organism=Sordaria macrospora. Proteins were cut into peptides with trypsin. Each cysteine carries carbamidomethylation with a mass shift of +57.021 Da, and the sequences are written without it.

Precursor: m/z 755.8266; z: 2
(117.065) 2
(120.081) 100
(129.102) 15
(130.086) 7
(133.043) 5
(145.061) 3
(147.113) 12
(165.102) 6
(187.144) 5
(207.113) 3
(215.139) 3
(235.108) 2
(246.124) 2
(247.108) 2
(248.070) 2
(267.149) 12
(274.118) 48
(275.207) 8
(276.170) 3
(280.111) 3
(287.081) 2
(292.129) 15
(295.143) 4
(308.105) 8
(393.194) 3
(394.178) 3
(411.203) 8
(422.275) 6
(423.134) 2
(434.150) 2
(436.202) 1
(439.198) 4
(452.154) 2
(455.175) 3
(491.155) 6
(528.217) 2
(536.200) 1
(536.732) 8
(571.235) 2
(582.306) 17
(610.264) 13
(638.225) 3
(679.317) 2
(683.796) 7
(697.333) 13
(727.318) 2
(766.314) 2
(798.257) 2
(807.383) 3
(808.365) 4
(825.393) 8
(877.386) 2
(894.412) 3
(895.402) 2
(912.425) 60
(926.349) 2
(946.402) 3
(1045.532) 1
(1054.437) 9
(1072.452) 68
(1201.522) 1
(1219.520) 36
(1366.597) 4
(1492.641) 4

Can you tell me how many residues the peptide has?
12 residues long.

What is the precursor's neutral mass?
Neutral mass: 1509.639 Da; formula: (m/z − 1.00728) × 2.

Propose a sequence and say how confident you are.
GSFFCSQDCFKK (high, 99%)

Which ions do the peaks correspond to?
a2 117.065
imm. F 120.081
y1-H2O 129.102
y1-NH3 130.086
imm. C(cam) 133.043
b2 145.061
y1 147.113
SF-CO internal 207.113
SF internal 235.108
CS internal 248.070
FF-CO internal 267.149
b3-H2O 274.118
y2 275.207
FK internal 276.170
FC-CO internal 280.111
b3 292.129
FF internal 295.143
FC internal 308.105
a4 411.203
y3 422.275
DCF internal 423.134
CFK internal 436.202
b4 439.198
FFC internal 455.175
CSQD internal 491.155
y8-NH3^2+ 528.217
y8^2+ 536.732
y4 582.306
y9^2+ 610.264
y5-H2O 679.317
y10^2+ 683.796
y5 697.333
y11^2+ 727.318
y6-H2O 807.383
y6-NH3 808.365
y6 825.393
y7-H2O 894.412
y7-NH3 895.402
y7 912.425
y8-H2O 1054.437
y8 1072.452
y9-H2O 1201.522
y9 1219.520
y10 1366.597

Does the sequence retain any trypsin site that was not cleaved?
1 in total, after K11.

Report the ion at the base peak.
The peak at m/z 120.081 comes from imm. F, that is, the immonium ion of phenylalanine.